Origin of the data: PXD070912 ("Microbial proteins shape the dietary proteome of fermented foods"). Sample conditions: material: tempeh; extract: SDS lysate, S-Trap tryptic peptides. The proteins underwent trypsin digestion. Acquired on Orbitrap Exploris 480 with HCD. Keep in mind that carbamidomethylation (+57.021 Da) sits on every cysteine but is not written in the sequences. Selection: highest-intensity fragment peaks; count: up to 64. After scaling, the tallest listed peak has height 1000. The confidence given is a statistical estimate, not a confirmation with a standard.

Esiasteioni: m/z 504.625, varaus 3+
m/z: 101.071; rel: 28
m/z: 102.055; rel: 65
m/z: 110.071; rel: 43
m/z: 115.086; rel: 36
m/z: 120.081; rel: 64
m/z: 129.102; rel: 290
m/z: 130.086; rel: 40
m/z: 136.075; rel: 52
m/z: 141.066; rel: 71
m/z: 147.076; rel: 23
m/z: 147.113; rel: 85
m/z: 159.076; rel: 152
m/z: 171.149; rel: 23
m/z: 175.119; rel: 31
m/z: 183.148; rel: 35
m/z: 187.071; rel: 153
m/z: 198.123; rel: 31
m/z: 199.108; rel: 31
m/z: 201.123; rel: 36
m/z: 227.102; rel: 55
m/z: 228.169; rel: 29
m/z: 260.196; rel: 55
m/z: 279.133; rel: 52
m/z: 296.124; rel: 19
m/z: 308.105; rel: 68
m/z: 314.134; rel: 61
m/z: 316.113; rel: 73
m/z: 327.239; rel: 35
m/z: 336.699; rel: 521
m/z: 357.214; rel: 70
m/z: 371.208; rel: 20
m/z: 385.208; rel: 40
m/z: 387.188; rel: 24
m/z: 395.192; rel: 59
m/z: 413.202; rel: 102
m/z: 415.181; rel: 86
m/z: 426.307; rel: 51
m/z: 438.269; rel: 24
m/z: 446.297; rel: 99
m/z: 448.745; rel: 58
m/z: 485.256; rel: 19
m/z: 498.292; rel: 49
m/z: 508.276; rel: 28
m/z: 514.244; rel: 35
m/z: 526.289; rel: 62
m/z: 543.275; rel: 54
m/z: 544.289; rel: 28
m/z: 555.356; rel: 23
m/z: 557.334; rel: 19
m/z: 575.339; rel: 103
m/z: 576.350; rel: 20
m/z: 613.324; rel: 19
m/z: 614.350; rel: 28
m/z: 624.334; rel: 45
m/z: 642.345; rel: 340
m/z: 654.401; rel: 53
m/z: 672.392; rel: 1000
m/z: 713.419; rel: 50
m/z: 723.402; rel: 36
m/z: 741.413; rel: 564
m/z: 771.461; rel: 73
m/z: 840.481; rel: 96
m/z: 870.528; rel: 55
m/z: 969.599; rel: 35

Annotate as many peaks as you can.
y1 +K at 147.113, y2 +L at 260.196, y4 +SV at 446.297, y5 +E at 575.339, y6 +P at 672.392, y6++ at 336.699, y7 +V at 771.461, y8 +V at 870.528, y9 +V at 969.599, b2 +GE at 187.071, b3 +E at 316.113, b4 +V at 415.181, b5 +K at 543.275, b6 +V at 642.345, b7 +V at 741.413, b7++ at 371.208, b8 +V at 840.481, y1-H2O at 129.102, y1-NH3 at 130.086, y5-H2O at 557.334, y12-H2O++ at 654.401, b6-H2O at 624.334, b7-H2O at 723.402, a2 at 159.076, a4 at 387.188, a6 at 614.350, a7 at 713.419, internal PE-CO at 199.108, internal PE at 227.102, internal VK at 228.169, internal PES-H2O at 296.124, internal PES at 314.134, internal VKV at 327.239, internal EVK at 357.214, internal VPES at 413.202, internal VKVV at 426.307, internal PESVL at 526.289, immonium E at 102.055

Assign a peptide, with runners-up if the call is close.
GEEVKVVVPESVLK
Reliability: 0.99

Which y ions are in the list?
y1, y2, y4, y5, y6, y7, y8 and y9.

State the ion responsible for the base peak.
The signal at m/z 672.392 is annotated y6: the last 6 residues (PESVLK), charge 1+.

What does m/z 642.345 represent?
m/z 642.345 is identified as b6, representing the first 6 residues (GEEVKV), charge 1+.

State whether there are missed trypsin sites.
Missed sites: 1, after K5.